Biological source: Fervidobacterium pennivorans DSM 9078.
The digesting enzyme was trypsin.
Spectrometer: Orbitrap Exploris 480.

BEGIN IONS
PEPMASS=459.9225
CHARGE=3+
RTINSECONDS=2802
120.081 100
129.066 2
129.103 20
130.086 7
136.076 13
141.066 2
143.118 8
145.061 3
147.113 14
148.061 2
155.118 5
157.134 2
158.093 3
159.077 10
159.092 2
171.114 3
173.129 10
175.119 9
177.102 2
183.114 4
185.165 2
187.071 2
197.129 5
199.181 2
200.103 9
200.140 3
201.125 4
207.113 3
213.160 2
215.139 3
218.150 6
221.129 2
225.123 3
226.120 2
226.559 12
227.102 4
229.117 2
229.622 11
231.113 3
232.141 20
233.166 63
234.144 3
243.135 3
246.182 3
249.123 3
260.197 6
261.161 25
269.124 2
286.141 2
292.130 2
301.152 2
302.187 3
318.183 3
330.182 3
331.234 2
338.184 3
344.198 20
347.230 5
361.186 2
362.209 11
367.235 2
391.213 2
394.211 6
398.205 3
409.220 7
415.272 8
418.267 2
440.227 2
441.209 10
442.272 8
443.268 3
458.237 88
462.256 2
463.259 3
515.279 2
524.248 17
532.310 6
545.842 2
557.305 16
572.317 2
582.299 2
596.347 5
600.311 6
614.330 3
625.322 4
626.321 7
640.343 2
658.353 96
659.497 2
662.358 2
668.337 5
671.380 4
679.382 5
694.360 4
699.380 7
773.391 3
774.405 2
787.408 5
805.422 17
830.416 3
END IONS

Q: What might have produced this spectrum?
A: DALRGSVFNATVK (confidence 99%)

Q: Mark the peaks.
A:
F immonium: 120.081
y1-H2O: 129.103
y1-NH3: 130.086
y1: 147.113
a2: 159.077
b2: 187.071
y4-NH3++: 201.125
y2: 246.182
y3: 347.230
int. VFN: 361.186
y4: 418.267
y5-NH3: 515.279
y5: 532.310
a6: 572.317
b6-H2O: 582.299
y11++: 596.347
b6: 600.311
y6-NH3: 662.358
a7: 671.380
y6: 679.382
b7: 699.380

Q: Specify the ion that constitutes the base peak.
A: m/z 120.081 is F immonium: the immonium ion of phenylalanine.

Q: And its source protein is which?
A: pullulanase (Ferpe_1793, H9UEA3), residues 602 to 614.